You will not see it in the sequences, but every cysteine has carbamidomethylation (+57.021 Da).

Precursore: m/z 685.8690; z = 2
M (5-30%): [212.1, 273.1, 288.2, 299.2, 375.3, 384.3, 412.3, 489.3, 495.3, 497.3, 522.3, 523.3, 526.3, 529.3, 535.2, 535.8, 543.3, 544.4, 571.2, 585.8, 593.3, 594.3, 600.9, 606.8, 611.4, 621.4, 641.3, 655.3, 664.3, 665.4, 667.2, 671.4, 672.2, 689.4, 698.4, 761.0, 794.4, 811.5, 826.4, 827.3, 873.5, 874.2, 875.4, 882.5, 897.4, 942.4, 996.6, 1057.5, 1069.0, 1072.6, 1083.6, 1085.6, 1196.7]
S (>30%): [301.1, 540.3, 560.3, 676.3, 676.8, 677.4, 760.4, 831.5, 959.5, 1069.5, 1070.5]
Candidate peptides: {"LGQLQAAEANSLR": 0.99}
Mods: none; Formula: C57H99N19O20; Monoisotopic mass: 1369.7314 Da; Intensity explained: 55%; Organism: Prymnesium parvum; Residues the ladder does not order: L1-G2
Peak annotations:
288.2: y2
375.3: y3
489.3: y4
560.3: y5
689.4: y6
760.4: y7
831.5: y8
959.5: y9
1072.6: y10
600.9: y11^2
299.2: b3
412.3: b4
540.3: b5
611.4: b6
811.5: b8
882.5: b9
996.6: b10
1083.6: b11
1196.7: b12
543.3: y5-NH3
671.4: y6-H2O
522.3: b5-H2O
523.3: b5-NH3
593.3: b6-H2O
594.3: b6-NH3
665.4: b7-NH3
794.4: b8-NH3
384.3: a4
676.8: precursor-H2O^2
544.4: y5-NH3 13C

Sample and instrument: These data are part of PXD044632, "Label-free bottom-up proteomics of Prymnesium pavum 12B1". Source organism: Prymnesium parvum. The peptides result from digestion with trypsin. Fragmentation: CID; instrument: Orbitrap Fusion. The fragment scans are low resolution (about ±0.5 m/z).